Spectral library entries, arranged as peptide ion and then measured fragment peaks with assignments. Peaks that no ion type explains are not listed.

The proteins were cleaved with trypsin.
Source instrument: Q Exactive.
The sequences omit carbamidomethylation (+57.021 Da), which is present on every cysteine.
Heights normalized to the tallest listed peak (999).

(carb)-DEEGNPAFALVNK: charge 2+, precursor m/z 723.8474
102.055 <301> immonium E | 120.081 <508> immonium F | 129.102 <282> y1-H2O | 130.086 <58> y1-NH3 | 131.045 <211> a1 | 147.113 <144> y1 | 159.040 <612> b1 | 169.097 <123> PA internal |
172.071 <42> GN internal | 212.103 <39> NP internal | 231.096 <34> EE-CO internal | 241.082 <158> EE-H2O internal | 243.146 <38> y2-H2O | 244.130 <45> y2-NH3 | 259.092 <169> EE internal | 261.156 <610> y2 |
270.072 <49> b2-H2O | 283.104 <119> EGN-H2O internal | 284.197 <34> ALV internal | 288.083 <427> b2 | 298.103 <42> EEG-H2O internal | 301.116 <106> EGN internal | 316.115 <96> EEG internal | 316.165 <109> PAF internal |
332.197 <49> FAL internal | 360.224 <372> y3 | 387.202 <303> PAFA internal | 399.115 <105> b3-H2O | 417.126 <228> b3 | 430.255 <62> y8++ | 456.138 <37> b4-H2O | 473.306 <322> y4 |
474.148 <91> b4 | 500.286 <446> PAFAL internal | 544.345 <312> y5 | 588.187 <113> b5 | 599.355 <193> PAFALV internal | 691.412 <302> y6 | 739.256 <48> b7-NH3 | 762.446 <56> y7 |
842.481 <41> y8-NH3 | 859.503 <999> y8 | 973.544 <62> y9 | 1030.565 <202> y10 | 1159.612 <35> y11
Assignment confidence: 0.85

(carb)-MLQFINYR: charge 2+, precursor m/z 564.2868
101.071 <115> immonium Q | 104.053 <369> immonium M | 120.081 <86> immonium F | 147.059 <373> a1 | 175.053 <735> b1 | 175.120 <145> y1 | 242.150 <207> LQ internal | 248.140 <24> QF-CO internal |
276.134 <28> QF internal | 288.137 <153> b2 | 321.156 <59> y2-NH3 | 338.182 <107> y2 | 389.219 <35> LQF internal | 416.195 <19> b3 | 435.194 <113> y3-NH3 | 452.224 <281> y3 |
548.281 <23> y4-NH3 | 695.352 <21> y5-NH3 | 712.377 <999> y5 | 823.412 <283> y6-NH3 | 840.436 <662> y6 | 953.520 <317> y7
Assignment confidence: 0.90

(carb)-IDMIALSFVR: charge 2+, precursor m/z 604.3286
104.053 <238> immonium M | 120.081 <296> immonium F | 129.102 <983> a1 | 157.096 <290> b1 | 175.119 <277> y1 | 272.124 <772> b2 | 403.164 <257> b3 | 692.406 <999> y6 |
805.489 <280> y7 | 1051.556 <185> y9
Assignment confidence: 0.85